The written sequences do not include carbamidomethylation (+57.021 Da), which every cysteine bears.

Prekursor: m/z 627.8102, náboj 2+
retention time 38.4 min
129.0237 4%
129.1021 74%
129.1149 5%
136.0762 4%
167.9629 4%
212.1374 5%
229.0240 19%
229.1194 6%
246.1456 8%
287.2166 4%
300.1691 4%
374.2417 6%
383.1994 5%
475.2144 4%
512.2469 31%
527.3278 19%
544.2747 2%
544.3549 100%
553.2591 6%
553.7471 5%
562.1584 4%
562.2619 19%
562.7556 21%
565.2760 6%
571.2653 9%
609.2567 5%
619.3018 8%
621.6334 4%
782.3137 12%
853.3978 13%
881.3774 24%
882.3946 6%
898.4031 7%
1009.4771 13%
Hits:
  KGSSDFCVKNI | secure
Mods: only the fixed ones | Calculated mass: 1253.6074 Da | Mass error: -1.3 ppm | Explained intensity: 24% | Bond coverage: 5 of 10 | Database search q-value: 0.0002 | From protein: Adenosylhomocysteinase 3 (AHCYL2, Q96HN2)
Ion assignments: [(881.3774, "b8"), (562.2619, "b10++"), (1009.4771, "b9"), (782.3137, "b7"), (246.1456, "y2"), (619.3018, "precursor-NH3++"), (374.2417, "y3"), (229.1194, "y2-NH3"), (553.2591, "b10-H2O++"), (553.7471, "b10-NH3++"), (475.2144, "b5")]

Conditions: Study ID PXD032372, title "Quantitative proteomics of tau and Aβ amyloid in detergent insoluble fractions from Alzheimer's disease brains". Sample: Homo sapiens. Sample details: material: frontal cortex; clinical group: Alzheimer's disease. The sample was digested using Lys-N. Recorded with HCD fragmentation (instrument: Orbitrap Eclipse).